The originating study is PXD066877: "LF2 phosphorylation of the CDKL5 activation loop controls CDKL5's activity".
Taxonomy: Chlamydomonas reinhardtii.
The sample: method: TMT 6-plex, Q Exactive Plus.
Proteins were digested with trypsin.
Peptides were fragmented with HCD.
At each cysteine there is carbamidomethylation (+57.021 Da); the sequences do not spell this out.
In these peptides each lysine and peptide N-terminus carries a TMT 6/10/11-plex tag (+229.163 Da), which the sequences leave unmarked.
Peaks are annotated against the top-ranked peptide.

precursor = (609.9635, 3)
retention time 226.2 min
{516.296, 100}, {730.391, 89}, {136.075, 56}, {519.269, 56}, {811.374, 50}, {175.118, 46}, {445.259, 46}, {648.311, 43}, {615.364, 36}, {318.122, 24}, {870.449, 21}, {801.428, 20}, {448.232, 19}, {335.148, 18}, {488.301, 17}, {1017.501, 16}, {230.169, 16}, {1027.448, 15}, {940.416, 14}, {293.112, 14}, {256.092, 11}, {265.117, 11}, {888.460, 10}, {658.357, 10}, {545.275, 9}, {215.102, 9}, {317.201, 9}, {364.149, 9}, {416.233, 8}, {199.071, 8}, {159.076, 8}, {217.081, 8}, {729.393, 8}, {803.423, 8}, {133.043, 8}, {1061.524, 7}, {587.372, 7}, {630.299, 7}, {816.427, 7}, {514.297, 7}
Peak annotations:
175.118: y1
335.148: y2
448.232: y3
519.269: y4
648.311: y5
811.374: y6
940.416: y7
1027.448: y8
317.201: b1
445.259: b2
516.296: b3
615.364: b4
730.391: b5
801.428: b6
888.460: b7
1017.501: b8
318.122: y2-NH3
630.299: y5-H2O
870.449: b7-H2O
488.301: a3
587.372: a4
159.076: internal AS
199.071: internal SE-H2O
215.102: internal VD
217.081: internal SE
265.117: internal EY-CO
293.112: internal EY
364.149: internal YEA
133.043: imm. C(cam)
136.075: imm. Y
230.169: cleaved tag
Sequences that fit:
1) SQAVDASEYEALCR, probability 0.99
Modified residues: only the fixed ones; Monoisotopic mass: 1826.8672 Da; Intensity explained: 91%; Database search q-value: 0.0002; Precursor neutral mass: 1826.869 Da; Order not shown by the fragments: none